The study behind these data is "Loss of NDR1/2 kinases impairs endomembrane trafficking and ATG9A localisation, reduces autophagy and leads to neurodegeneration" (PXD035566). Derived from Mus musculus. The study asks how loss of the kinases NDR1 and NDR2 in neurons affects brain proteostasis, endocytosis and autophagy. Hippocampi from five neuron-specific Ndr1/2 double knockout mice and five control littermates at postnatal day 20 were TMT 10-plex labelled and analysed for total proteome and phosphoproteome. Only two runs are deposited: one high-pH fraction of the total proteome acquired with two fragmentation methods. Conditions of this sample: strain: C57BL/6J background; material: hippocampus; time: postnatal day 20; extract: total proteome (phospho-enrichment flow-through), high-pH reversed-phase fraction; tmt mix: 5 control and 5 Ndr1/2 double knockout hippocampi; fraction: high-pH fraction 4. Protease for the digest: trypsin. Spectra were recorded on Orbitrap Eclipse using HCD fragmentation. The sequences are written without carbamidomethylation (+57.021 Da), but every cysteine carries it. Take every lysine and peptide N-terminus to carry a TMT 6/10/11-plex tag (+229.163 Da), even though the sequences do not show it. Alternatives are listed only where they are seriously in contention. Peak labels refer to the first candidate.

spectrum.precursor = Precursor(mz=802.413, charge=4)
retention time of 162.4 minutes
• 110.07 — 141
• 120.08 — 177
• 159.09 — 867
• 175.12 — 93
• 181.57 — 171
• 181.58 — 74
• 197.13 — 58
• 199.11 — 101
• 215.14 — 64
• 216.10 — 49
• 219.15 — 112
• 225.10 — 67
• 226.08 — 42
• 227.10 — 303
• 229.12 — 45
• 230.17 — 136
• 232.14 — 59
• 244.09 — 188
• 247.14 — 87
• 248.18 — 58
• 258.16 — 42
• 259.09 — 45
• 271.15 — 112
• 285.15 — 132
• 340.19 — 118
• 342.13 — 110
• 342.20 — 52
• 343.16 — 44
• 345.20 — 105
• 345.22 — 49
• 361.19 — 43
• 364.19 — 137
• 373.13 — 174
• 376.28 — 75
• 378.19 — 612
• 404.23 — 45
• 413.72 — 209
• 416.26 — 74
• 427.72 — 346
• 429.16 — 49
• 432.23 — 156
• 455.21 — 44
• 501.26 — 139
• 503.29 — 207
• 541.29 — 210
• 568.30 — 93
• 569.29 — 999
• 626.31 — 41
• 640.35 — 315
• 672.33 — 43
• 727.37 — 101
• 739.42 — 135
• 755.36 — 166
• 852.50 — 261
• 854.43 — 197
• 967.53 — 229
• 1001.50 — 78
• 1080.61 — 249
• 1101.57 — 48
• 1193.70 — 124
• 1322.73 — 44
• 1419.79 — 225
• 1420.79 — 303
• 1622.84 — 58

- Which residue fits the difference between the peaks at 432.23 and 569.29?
  The residue matching the gap of 137.06 is histidine (H), residue mass 137.06.

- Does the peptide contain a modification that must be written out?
  No, nothing to report.

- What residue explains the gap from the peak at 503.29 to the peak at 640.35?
  gap=137.06; residue=histidine (H); residue mass=137.06

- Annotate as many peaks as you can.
  569.29 b3, 159.09 imm W, 378.19 b4^2, 427.72 b5^2, 640.35 y6, 227.10 internal-PE, 1420.79 y13 13C, 852.50 y8, 1080.61 y10, 967.53 y9, 1419.79 y13, 541.29 y15^3, 503.29 y5, 854.43 b5, 244.09 internal-NE, 120.08 imm F, 373.13 internal-NEE, 755.36 b4, 432.23 b2, 110.07 imm H, 501.26 b6^2, 230.17 cleaved tag, 739.42 y7, 285.15 b3^2, 1193.70 y11, 340.19 internal-PEI, 342.13 internal-DPE, 345.20 b1, 199.11 internal-PE-CO, 727.37 a4, 568.30 internal-PEILD, 175.12 y1, 247.14 y7^3, 1001.50 b6, 416.26 y4, 225.10 internal-SH, 232.14 y2, 342.20 internal-ILD, 345.22 y3, 216.10 internal-NE-CO, 429.16 internal-SDPE, 404.23 a2, 229.12 internal-LD, 259.09 internal-EE, 455.21 internal-DPEI, 1322.73 y12, 343.16 internal-VNE, 361.19 internal-FVN, 672.33 b9^2, 226.08 internal-NE-H2O

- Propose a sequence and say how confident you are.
  DSHWVFVNEEISDPEILDLVHSALGR, probability 99%

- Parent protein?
  Glutamate receptor ionotropic, delta-1 (Grid1, Q61627), residues 252 to 277.

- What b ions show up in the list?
  b1, b2, b3, b4, b5, b6 and b9.